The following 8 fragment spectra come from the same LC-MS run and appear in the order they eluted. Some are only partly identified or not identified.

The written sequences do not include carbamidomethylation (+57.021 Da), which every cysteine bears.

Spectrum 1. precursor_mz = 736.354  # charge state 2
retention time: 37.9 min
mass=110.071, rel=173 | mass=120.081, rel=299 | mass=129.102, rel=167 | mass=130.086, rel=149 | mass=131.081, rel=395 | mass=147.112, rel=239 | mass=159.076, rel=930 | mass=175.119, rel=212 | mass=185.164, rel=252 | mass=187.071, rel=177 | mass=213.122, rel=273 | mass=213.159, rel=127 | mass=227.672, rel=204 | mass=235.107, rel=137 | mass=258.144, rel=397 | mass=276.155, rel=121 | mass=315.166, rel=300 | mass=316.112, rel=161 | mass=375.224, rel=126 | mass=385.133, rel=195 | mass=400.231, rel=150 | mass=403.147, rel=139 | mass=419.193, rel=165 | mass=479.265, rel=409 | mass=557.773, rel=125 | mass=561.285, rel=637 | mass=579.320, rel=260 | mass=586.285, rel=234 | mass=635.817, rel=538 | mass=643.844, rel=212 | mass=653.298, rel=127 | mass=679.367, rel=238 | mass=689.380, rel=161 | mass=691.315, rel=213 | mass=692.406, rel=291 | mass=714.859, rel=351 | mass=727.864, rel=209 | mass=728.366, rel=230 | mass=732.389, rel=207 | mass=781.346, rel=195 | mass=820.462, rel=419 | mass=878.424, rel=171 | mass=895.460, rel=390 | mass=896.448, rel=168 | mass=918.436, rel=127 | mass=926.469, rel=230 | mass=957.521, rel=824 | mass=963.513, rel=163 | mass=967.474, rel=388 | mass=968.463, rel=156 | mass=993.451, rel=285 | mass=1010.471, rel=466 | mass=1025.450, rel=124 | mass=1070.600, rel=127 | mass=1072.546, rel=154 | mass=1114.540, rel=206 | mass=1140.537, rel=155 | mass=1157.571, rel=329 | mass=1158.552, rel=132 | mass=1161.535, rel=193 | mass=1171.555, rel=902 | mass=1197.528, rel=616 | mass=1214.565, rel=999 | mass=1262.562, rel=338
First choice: SAVGFDYK[Carbamyl]GEVEK
Confidence in the match: highly likely, 90%
Not ruled out: n/a
Cleavages seen: 10 of 12
Matched peaks:
mass=110.071, rel=173, annotation=? | mass=120.081, rel=299, annotation=immonium F | mass=129.102, rel=167, annotation=y1-H2O | mass=130.086, rel=149, annotation=y1-NH3 | mass=131.081, rel=395, annotation=a2 | mass=147.112, rel=239, annotation=y1 | mass=159.076, rel=930, annotation=b2 | mass=175.119, rel=212, annotation=? | mass=185.164, rel=252, annotation=? | mass=187.071, rel=177, annotation=? | mass=213.122, rel=273, annotation=? | mass=213.159, rel=127, annotation=? | mass=227.672, rel=204, annotation=? | mass=235.107, rel=137, annotation=? | mass=258.144, rel=397, annotation=b3 | mass=276.155, rel=121, annotation=y2 | mass=315.166, rel=300, annotation=b4 | mass=316.112, rel=161, annotation=? | mass=375.224, rel=126, annotation=y3 | mass=385.133, rel=195, annotation=? | mass=400.231, rel=150, annotation=? | mass=403.147, rel=139, annotation=? | mass=419.193, rel=165, annotation=internal VGFD | mass=479.265, rel=409, annotation=? | mass=557.773, rel=125, annotation=? | mass=561.285, rel=637, annotation=y5 | mass=579.320, rel=260, annotation=? | mass=586.285, rel=234, annotation=? | mass=635.817, rel=538, annotation=? | mass=643.844, rel=212, annotation=? | mass=653.298, rel=127, annotation=? | mass=679.367, rel=238, annotation=? | mass=689.380, rel=161, annotation=? | mass=691.315, rel=213, annotation=? | mass=692.406, rel=291, annotation=? | mass=714.859, rel=351, annotation=? | mass=727.864, rel=209, annotation=? | mass=728.366, rel=230, annotation=? | mass=732.389, rel=207, annotation=y6 | mass=781.346, rel=195, annotation=? | mass=820.462, rel=419, annotation=? | mass=878.424, rel=171, annotation=y7-NH3 | mass=895.460, rel=390, annotation=y7 | mass=896.448, rel=168, annotation=? | mass=918.436, rel=127, annotation=? | mass=926.469, rel=230, annotation=? | mass=957.521, rel=824, annotation=? | mass=963.513, rel=163, annotation=? | mass=967.474, rel=388, annotation=? | mass=968.463, rel=156, annotation=? | mass=993.451, rel=285, annotation=y8-NH3 | mass=1010.471, rel=466, annotation=y8 | mass=1025.450, rel=124, annotation=? | mass=1070.600, rel=127, annotation=? | mass=1072.546, rel=154, annotation=? | mass=1114.540, rel=206, annotation=? | mass=1140.537, rel=155, annotation=? | mass=1157.571, rel=329, annotation=? | mass=1158.552, rel=132, annotation=? | mass=1161.535, rel=193, annotation=? | mass=1171.555, rel=902, annotation=? | mass=1197.528, rel=616, annotation=y10-NH3 | mass=1214.565, rel=999, annotation=y10 | mass=1262.562, rel=338, annotation=?

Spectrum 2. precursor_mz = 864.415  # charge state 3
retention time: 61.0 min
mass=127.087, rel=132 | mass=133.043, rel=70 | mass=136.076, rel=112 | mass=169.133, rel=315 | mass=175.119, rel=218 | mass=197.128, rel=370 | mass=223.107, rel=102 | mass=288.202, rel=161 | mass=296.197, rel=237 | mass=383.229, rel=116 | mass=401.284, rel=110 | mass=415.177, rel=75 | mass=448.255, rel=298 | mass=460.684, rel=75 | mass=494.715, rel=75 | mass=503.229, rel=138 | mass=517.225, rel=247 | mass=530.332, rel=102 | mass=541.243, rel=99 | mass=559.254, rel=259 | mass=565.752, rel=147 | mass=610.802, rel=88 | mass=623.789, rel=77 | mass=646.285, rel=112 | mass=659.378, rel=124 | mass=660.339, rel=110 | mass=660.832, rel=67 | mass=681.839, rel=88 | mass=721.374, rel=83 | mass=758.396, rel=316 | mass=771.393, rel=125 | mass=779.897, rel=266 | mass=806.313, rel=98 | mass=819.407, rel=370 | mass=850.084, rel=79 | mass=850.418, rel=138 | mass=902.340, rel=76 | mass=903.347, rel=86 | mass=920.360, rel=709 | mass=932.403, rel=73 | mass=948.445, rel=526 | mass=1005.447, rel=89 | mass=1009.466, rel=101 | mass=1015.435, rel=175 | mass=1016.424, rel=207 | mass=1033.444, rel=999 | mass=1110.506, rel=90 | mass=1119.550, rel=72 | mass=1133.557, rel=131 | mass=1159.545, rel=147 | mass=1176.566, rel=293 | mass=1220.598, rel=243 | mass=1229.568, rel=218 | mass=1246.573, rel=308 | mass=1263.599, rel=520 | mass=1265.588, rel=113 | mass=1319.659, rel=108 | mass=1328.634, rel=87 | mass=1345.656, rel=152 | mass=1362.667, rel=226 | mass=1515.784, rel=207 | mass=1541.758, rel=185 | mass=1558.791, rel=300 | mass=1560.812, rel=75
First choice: TPCTVSCNIPVVSGK[Carbamyl]ECEEIIR
Confidence in the match: highly likely, 85%
Not ruled out: another sequence or form - less likely, 15%
Cleavages seen: 16 of 21
Matched peaks:
mass=127.087, rel=132, annotation=? | mass=133.043, rel=70, annotation=immonium C(cam) | mass=136.076, rel=112, annotation=? | mass=169.133, rel=315, annotation=internal PV-CO | mass=175.119, rel=218, annotation=y1 | mass=197.128, rel=370, annotation=internal PV | mass=223.107, rel=102, annotation=? | mass=288.202, rel=161, annotation=y2 | mass=296.197, rel=237, annotation=internal PVV | mass=383.229, rel=116, annotation=internal PVVS | mass=401.284, rel=110, annotation=y3 | mass=415.177, rel=75, annotation=? | mass=448.255, rel=298, annotation=? | mass=460.684, rel=75, annotation=? | mass=494.715, rel=75, annotation=? | mass=503.229, rel=138, annotation=? | mass=517.225, rel=247, annotation=? | mass=530.332, rel=102, annotation=y4 | mass=541.243, rel=99, annotation=b5-H2O | mass=559.254, rel=259, annotation=b5 | mass=565.752, rel=147, annotation=? | mass=610.802, rel=88, annotation=? | mass=623.789, rel=77, annotation=y10-NH3²⁺ | mass=646.285, rel=112, annotation=b6 | mass=659.378, rel=124, annotation=y5 | mass=660.339, rel=110, annotation=? | mass=660.832, rel=67, annotation=? | mass=681.839, rel=88, annotation=y11²⁺ | mass=721.374, rel=83, annotation=? | mass=758.396, rel=316, annotation=? | mass=771.393, rel=125, annotation=y13-NH3²⁺ | mass=779.897, rel=266, annotation=y13²⁺ | mass=806.313, rel=98, annotation=b7 | mass=819.407, rel=370, annotation=y6 | mass=850.084, rel=79, annotation=? | mass=850.418, rel=138, annotation=? | mass=902.340, rel=76, annotation=b8-H2O | mass=903.347, rel=86, annotation=b8-H2O M+1 | mass=920.360, rel=709, annotation=b8 | mass=932.403, rel=73, annotation=? | mass=948.445, rel=526, annotation=y7 | mass=1005.447, rel=89, annotation=a9 | mass=1009.466, rel=101, annotation=? | mass=1015.435, rel=175, annotation=b9-H2O | mass=1016.424, rel=207, annotation=b9-NH3 | mass=1033.444, rel=999, annotation=b9 | mass=1110.506, rel=90, annotation=? | mass=1119.550, rel=72, annotation=y8 | mass=1133.557, rel=131, annotation=? | mass=1159.545, rel=147, annotation=y9-NH3 | mass=1176.566, rel=293, annotation=y9 | mass=1220.598, rel=243, annotation=? | mass=1229.568, rel=218, annotation=b11 | mass=1246.573, rel=308, annotation=y10-NH3 | mass=1263.599, rel=520, annotation=y10 | mass=1265.588, rel=113, annotation=? | mass=1319.659, rel=108, annotation=? | mass=1328.634, rel=87, annotation=b12 | mass=1345.656, rel=152, annotation=y11-NH3 | mass=1362.667, rel=226, annotation=y11 | mass=1515.784, rel=207, annotation=? | mass=1541.758, rel=185, annotation=y13-NH3 | mass=1558.791, rel=300, annotation=y13 | mass=1560.812, rel=75, annotation=?

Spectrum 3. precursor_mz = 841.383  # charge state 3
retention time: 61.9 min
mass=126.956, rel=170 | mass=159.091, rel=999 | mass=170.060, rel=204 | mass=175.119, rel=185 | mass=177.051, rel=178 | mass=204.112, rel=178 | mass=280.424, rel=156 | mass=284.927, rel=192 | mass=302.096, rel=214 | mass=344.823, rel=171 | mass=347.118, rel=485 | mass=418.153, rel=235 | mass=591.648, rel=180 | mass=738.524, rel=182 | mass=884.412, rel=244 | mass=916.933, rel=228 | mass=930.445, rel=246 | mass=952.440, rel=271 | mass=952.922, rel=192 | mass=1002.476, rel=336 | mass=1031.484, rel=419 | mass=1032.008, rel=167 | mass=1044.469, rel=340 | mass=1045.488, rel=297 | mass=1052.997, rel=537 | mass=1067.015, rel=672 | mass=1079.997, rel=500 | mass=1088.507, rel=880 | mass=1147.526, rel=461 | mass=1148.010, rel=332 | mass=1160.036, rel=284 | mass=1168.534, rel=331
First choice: no confident match

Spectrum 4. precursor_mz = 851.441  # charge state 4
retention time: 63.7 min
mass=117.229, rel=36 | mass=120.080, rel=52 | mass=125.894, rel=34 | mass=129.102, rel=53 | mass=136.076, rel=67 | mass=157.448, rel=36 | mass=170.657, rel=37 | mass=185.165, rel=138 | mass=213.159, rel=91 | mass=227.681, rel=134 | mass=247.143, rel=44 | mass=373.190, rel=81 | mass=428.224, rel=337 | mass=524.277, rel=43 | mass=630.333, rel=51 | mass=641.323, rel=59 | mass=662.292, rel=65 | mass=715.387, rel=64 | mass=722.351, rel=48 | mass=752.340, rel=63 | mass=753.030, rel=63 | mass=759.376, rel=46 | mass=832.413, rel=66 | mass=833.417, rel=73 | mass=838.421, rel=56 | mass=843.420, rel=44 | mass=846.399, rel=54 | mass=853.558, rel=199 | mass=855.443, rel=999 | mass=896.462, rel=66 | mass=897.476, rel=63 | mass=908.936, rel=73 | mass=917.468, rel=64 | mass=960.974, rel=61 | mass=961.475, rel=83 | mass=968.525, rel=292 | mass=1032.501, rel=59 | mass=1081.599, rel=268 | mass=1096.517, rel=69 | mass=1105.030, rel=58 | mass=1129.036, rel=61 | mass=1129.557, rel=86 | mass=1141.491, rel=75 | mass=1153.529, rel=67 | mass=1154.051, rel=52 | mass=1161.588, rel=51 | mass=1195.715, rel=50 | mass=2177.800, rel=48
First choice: none found

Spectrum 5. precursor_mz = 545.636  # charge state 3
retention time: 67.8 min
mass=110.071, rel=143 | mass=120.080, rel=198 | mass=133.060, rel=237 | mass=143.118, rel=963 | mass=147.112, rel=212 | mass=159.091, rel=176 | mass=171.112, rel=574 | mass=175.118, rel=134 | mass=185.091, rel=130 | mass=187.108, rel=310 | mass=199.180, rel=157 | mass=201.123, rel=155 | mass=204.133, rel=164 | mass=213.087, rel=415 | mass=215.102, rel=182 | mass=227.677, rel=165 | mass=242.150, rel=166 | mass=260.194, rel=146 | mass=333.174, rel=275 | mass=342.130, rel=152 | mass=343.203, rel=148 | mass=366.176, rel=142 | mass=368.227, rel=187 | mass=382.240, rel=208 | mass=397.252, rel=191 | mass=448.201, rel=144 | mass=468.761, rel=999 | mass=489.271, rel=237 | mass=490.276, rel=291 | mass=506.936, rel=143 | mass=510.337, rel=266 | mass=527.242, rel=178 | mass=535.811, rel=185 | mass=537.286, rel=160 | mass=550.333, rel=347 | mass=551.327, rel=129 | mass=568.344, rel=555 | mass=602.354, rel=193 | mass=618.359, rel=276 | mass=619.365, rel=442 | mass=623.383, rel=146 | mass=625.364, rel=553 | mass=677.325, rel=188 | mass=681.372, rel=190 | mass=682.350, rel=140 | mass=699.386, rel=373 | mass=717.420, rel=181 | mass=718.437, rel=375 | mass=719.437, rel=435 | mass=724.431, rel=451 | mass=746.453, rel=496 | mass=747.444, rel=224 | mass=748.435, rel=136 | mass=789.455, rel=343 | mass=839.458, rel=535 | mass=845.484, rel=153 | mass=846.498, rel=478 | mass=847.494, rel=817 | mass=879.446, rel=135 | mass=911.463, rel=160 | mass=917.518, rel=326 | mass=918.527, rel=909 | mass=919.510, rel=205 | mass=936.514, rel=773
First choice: [Carbamyl]-VPKISMPDVDLHLK
Confidence in the match: more likely than not, 80%
Not ruled out: another sequence or form - less likely, 20%
Matched peaks:
mass=110.071, rel=143, annotation=immonium H | mass=120.080, rel=198, annotation=? | mass=133.060, rel=237, annotation=? | mass=143.118, rel=963, annotation=? | mass=147.112, rel=212, annotation=y1 | mass=159.091, rel=176, annotation=? | mass=171.112, rel=574, annotation=? | mass=175.118, rel=134, annotation=? | mass=185.091, rel=130, annotation=? | mass=187.108, rel=310, annotation=? | mass=199.180, rel=157, annotation=? | mass=201.123, rel=155, annotation=? | mass=204.133, rel=164, annotation=? | mass=213.087, rel=415, annotation=? | mass=215.102, rel=182, annotation=? | mass=227.677, rel=165, annotation=? | mass=242.150, rel=166, annotation=? | mass=260.194, rel=146, annotation=y2 | mass=333.174, rel=275, annotation=? | mass=342.130, rel=152, annotation=? | mass=343.203, rel=148, annotation=? | mass=366.176, rel=142, annotation=internal DLH | mass=368.227, rel=187, annotation=b3 | mass=382.240, rel=208, annotation=? | mass=397.252, rel=191, annotation=y3 | mass=448.201, rel=144, annotation=? | mass=468.761, rel=999, annotation=y8²⁺ | mass=489.271, rel=237, annotation=? | mass=490.276, rel=291, annotation=? | mass=506.936, rel=143, annotation=? | mass=510.337, rel=266, annotation=y4 | mass=527.242, rel=178, annotation=? | mass=535.811, rel=185, annotation=? | mass=537.286, rel=160, annotation=? | mass=550.333, rel=347, annotation=b5-H2O | mass=551.327, rel=129, annotation=b5-NH3 | mass=568.344, rel=555, annotation=b5 | mass=602.354, rel=193, annotation=? | mass=618.359, rel=276, annotation=? | mass=619.365, rel=442, annotation=? | mass=623.383, rel=146, annotation=? | mass=625.364, rel=553, annotation=y5 | mass=677.325, rel=188, annotation=internal PDVDLH | mass=681.372, rel=190, annotation=b6-H2O | mass=682.350, rel=140, annotation=b6-NH3 | mass=699.386, rel=373, annotation=b6 | mass=717.420, rel=181, annotation=? | mass=718.437, rel=375, annotation=? | mass=719.437, rel=435, annotation=? | mass=724.431, rel=451, annotation=y6 | mass=746.453, rel=496, annotation=? | mass=747.444, rel=224, annotation=? | mass=748.435, rel=136, annotation=? | mass=789.455, rel=343, annotation=? | mass=839.458, rel=535, annotation=y7 | mass=845.484, rel=153, annotation=? | mass=846.498, rel=478, annotation=? | mass=847.494, rel=817, annotation=? | mass=879.446, rel=135, annotation=? | mass=911.463, rel=160, annotation=b8 | mass=917.518, rel=326, annotation=? | mass=918.527, rel=909, annotation=? | mass=919.510, rel=205, annotation=? | mass=936.514, rel=773, annotation=y8

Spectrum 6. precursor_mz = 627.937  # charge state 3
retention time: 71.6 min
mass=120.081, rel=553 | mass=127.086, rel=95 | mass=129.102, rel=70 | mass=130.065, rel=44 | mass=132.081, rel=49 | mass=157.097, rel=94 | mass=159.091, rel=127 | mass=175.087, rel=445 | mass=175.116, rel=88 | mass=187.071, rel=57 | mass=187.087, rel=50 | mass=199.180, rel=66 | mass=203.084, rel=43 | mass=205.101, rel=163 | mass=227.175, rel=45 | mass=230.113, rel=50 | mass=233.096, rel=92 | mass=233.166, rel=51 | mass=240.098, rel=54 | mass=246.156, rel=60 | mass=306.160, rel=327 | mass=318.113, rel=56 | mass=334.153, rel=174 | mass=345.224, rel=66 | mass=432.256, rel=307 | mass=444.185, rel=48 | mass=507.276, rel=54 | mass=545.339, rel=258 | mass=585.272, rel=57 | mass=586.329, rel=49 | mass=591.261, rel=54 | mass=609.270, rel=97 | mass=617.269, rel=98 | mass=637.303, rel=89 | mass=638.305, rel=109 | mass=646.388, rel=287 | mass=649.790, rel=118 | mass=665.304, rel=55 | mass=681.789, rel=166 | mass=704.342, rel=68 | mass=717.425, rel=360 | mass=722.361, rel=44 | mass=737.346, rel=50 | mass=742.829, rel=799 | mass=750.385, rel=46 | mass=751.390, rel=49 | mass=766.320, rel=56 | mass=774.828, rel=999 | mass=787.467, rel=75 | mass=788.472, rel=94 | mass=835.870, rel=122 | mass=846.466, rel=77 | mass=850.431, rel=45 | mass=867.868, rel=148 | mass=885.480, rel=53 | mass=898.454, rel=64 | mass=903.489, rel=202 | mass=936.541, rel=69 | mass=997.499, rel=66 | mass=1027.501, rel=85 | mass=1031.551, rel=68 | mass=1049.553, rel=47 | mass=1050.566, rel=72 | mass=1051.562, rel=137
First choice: FWWENEGVFSM[Oxidation]QQR + a sodium ion in place of a proton (+21.982 Da) (site open)
Confidence in the match: less likely, 35%
Not ruled out: another sequence or form - more likely than not, 65%
Matched peaks:
mass=120.081, rel=553, annotation=immonium F | mass=127.086, rel=95, annotation=? | mass=129.102, rel=70, annotation=? | mass=130.065, rel=44, annotation=? | mass=132.081, rel=49, annotation=? | mass=157.097, rel=94, annotation=? | mass=159.091, rel=127, annotation=immonium W | mass=175.087, rel=445, annotation=? | mass=175.116, rel=88, annotation=y1 | mass=187.071, rel=57, annotation=? | mass=187.087, rel=50, annotation=? | mass=199.180, rel=66, annotation=? | mass=203.084, rel=43, annotation=? | mass=205.101, rel=163, annotation=? | mass=227.175, rel=45, annotation=? | mass=230.113, rel=50, annotation=? | mass=233.096, rel=92, annotation=? | mass=233.166, rel=51, annotation=? | mass=240.098, rel=54, annotation=? | mass=246.156, rel=60, annotation=? | mass=306.160, rel=327, annotation=a2 | mass=318.113, rel=56, annotation=? | mass=334.153, rel=174, annotation=b2 | mass=345.224, rel=66, annotation=? | mass=432.256, rel=307, annotation=? | mass=444.185, rel=48, annotation=? | mass=507.276, rel=54, annotation=? | mass=545.339, rel=258, annotation=? | mass=585.272, rel=57, annotation=y10-CH4SO²⁺ | mass=586.329, rel=49, annotation=? | mass=591.261, rel=54, annotation=? | mass=609.270, rel=97, annotation=? | mass=617.269, rel=98, annotation=y10²⁺ | mass=637.303, rel=89, annotation=? | mass=638.305, rel=109, annotation=? | mass=646.388, rel=287, annotation=? | mass=649.790, rel=118, annotation=y11-CH4SO²⁺ | mass=665.304, rel=55, annotation=y5 | mass=681.789, rel=166, annotation=y11²⁺ | mass=704.342, rel=68, annotation=? | mass=717.425, rel=360, annotation=? | mass=722.361, rel=44, annotation=? | mass=737.346, rel=50, annotation=? | mass=742.829, rel=799, annotation=y12-CH4SO²⁺ | mass=750.385, rel=46, annotation=? | mass=751.390, rel=49, annotation=? | mass=766.320, rel=56, annotation=y12-NH3²⁺ | mass=774.828, rel=999, annotation=y12²⁺ | mass=787.467, rel=75, annotation=? | mass=788.472, rel=94, annotation=? | mass=835.870, rel=122, annotation=y13-CH4SO²⁺ | mass=846.466, rel=77, annotation=? | mass=850.431, rel=45, annotation=? | mass=867.868, rel=148, annotation=y13²⁺ | mass=885.480, rel=53, annotation=? | mass=898.454, rel=64, annotation=? | mass=903.489, rel=202, annotation=? | mass=936.541, rel=69, annotation=? | mass=997.499, rel=66, annotation=? | mass=1027.501, rel=85, annotation=? | mass=1031.551, rel=68, annotation=? | mass=1049.553, rel=47, annotation=? | mass=1050.566, rel=72, annotation=? | mass=1051.562, rel=137, annotation=?

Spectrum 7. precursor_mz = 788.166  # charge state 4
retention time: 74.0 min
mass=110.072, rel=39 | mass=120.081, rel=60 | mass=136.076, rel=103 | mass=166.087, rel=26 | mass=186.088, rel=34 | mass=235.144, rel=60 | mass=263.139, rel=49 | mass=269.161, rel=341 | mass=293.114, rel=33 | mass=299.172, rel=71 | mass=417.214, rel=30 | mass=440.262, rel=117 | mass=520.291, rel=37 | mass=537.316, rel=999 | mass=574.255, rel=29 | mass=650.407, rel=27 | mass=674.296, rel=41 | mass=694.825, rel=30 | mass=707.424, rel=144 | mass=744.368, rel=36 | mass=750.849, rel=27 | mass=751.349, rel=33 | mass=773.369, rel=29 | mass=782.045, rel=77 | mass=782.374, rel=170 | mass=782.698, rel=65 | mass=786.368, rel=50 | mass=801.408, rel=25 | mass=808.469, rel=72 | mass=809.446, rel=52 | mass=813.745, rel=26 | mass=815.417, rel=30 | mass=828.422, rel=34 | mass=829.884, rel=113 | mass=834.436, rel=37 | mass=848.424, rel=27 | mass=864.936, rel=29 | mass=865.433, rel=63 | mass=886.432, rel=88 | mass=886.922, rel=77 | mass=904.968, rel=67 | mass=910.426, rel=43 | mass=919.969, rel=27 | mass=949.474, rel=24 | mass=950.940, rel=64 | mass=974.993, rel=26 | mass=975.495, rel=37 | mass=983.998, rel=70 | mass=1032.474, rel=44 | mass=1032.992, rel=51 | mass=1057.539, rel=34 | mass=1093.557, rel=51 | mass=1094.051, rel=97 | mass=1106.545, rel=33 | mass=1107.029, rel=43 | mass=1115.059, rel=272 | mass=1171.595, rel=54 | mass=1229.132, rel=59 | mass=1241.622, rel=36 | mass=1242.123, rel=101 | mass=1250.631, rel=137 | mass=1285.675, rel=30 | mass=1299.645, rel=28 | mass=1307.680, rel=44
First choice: VYEGERPLTK[Carbamyl]DNHLLGTFDLTGIPPAPR
Confidence in the match: less likely, 35%
Not ruled out: another sequence or form - more likely than not, 65%
Matched peaks:
mass=110.072, rel=39, annotation=immonium H | mass=120.081, rel=60, annotation=immonium F | mass=136.076, rel=103, annotation=immonium Y | mass=166.087, rel=26, annotation=? | mass=186.088, rel=34, annotation=? | mass=235.144, rel=60, annotation=a2 | mass=263.139, rel=49, annotation=b2 | mass=269.161, rel=341, annotation=y5²⁺ | mass=293.114, rel=33, annotation=internal YE | mass=299.172, rel=71, annotation=? | mass=417.214, rel=30, annotation=? | mass=440.262, rel=117, annotation=y4 | mass=520.291, rel=37, annotation=y5-NH3 | mass=537.316, rel=999, annotation=y5 | mass=574.255, rel=29, annotation=? | mass=650.407, rel=27, annotation=y6 | mass=674.296, rel=41, annotation=? | mass=694.825, rel=30, annotation=? | mass=707.424, rel=144, annotation=y7 | mass=744.368, rel=36, annotation=? | mass=750.849, rel=27, annotation=? | mass=751.349, rel=33, annotation=? | mass=773.369, rel=29, annotation=? | mass=782.045, rel=77, annotation=? | mass=782.374, rel=170, annotation=? | mass=782.698, rel=65, annotation=? | mass=786.368, rel=50, annotation=? | mass=801.408, rel=25, annotation=? | mass=808.469, rel=72, annotation=y8 | mass=809.446, rel=52, annotation=? | mass=813.745, rel=26, annotation=? | mass=815.417, rel=30, annotation=? | mass=828.422, rel=34, annotation=? | mass=829.884, rel=113, annotation=? | mass=834.436, rel=37, annotation=? | mass=848.424, rel=27, annotation=b14²⁺ | mass=864.936, rel=29, annotation=? | mass=865.433, rel=63, annotation=? | mass=886.432, rel=88, annotation=? | mass=886.922, rel=77, annotation=? | mass=904.968, rel=67, annotation=b15²⁺ | mass=910.426, rel=43, annotation=? | mass=919.969, rel=27, annotation=? | mass=949.474, rel=24, annotation=? | mass=950.940, rel=64, annotation=? | mass=974.993, rel=26, annotation=b17-H2O²⁺ | mass=975.495, rel=37, annotation=b17-NH3²⁺ | mass=983.998, rel=70, annotation=b17²⁺ | mass=1032.474, rel=44, annotation=? | mass=1032.992, rel=51, annotation=? | mass=1057.539, rel=34, annotation=b18²⁺ | mass=1093.557, rel=51, annotation=? | mass=1094.051, rel=97, annotation=? | mass=1106.545, rel=33, annotation=b19-NH3²⁺ | mass=1107.029, rel=43, annotation=? | mass=1115.059, rel=272, annotation=b19²⁺ | mass=1171.595, rel=54, annotation=b20²⁺ | mass=1229.132, rel=59, annotation=? | mass=1241.622, rel=36, annotation=b22-H2O²⁺ | mass=1242.123, rel=101, annotation=b22-NH3²⁺ | mass=1250.631, rel=137, annotation=b22²⁺ | mass=1285.675, rel=30, annotation=? | mass=1299.645, rel=28, annotation=? | mass=1307.680, rel=44, annotation=?

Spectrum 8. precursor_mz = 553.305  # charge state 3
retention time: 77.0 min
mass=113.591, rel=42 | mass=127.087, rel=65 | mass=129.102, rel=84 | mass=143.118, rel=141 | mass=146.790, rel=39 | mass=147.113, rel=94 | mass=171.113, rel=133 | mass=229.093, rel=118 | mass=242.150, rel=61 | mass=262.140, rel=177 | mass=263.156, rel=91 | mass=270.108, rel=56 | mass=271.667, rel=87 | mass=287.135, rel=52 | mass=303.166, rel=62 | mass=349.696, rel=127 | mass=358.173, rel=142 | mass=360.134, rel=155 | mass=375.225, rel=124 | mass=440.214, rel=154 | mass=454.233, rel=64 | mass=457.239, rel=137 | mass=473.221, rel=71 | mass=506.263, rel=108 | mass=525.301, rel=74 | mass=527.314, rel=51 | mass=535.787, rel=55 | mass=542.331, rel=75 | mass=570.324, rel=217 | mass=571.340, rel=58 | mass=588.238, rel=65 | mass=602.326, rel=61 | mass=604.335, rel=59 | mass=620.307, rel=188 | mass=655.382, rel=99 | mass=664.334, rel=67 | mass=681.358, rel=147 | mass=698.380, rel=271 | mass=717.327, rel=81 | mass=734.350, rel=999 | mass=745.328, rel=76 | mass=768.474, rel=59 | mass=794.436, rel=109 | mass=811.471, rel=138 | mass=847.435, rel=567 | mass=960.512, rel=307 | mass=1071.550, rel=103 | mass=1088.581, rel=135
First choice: VADK[Carbamyl]IQLINNMLDK
Confidence in the match: highly likely, 90%
Not ruled out: n/a
Cleavages seen: 11 of 13
Matched peaks:
mass=113.591, rel=42, annotation=? | mass=127.087, rel=65, annotation=? | mass=129.102, rel=84, annotation=y1-H2O | mass=143.118, rel=141, annotation=a2 | mass=146.790, rel=39, annotation=? | mass=147.113, rel=94, annotation=y1 | mass=171.113, rel=133, annotation=b2 | mass=229.093, rel=118, annotation=internal NN | mass=242.150, rel=61, annotation=internal IQ | mass=262.140, rel=177, annotation=y2 | mass=263.156, rel=91, annotation=? | mass=270.108, rel=56, annotation=? | mass=271.667, rel=87, annotation=? | mass=287.135, rel=52, annotation=internal DK[Carbamyl] | mass=303.166, rel=62, annotation=? | mass=349.696, rel=127, annotation=b6²⁺ | mass=358.173, rel=142, annotation=internal ADK[Carbamyl] | mass=360.134, rel=155, annotation=internal NNM | mass=375.225, rel=124, annotation=y3 | mass=440.214, rel=154, annotation=b4-NH3 | mass=454.233, rel=64, annotation=? | mass=457.239, rel=137, annotation=b4 | mass=473.221, rel=71, annotation=internal INNM | mass=506.263, rel=108, annotation=y4 | mass=525.301, rel=74, annotation=? | mass=527.314, rel=51, annotation=? | mass=535.787, rel=55, annotation=y9-H2O²⁺ | mass=542.331, rel=75, annotation=a5 | mass=570.324, rel=217, annotation=b5 | mass=571.340, rel=58, annotation=? | mass=588.238, rel=65, annotation=? | mass=602.326, rel=61, annotation=? | mass=604.335, rel=59, annotation=? | mass=620.307, rel=188, annotation=y5 | mass=655.382, rel=99, annotation=? | mass=664.334, rel=67, annotation=? | mass=681.358, rel=147, annotation=b6-NH3 | mass=698.380, rel=271, annotation=b6 | mass=717.327, rel=81, annotation=y6-NH3 | mass=734.350, rel=999, annotation=y6 | mass=745.328, rel=76, annotation=? | mass=768.474, rel=59, annotation=? | mass=794.436, rel=109, annotation=b7-NH3 | mass=811.471, rel=138, annotation=b7 | mass=847.435, rel=567, annotation=y7 | mass=960.512, rel=307, annotation=y8 | mass=1071.550, rel=103, annotation=y9-NH3 | mass=1088.581, rel=135, annotation=y9

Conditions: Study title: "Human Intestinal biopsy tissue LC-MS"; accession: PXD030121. The origin of the sample is Homo sapiens. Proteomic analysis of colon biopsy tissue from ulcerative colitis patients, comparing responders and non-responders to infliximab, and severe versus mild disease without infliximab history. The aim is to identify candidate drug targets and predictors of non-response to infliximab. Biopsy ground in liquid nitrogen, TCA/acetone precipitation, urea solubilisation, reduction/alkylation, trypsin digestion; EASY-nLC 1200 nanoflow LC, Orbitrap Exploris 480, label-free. Sample details: material: colon biopsy tissue; clinical group: severe ulcerative colitis; treatment: none (no infliximab history). The proteins had been digested by trypsin. Tandem mass spectra were obtained on Orbitrap Exploris 480 by means of HCD fragmentation.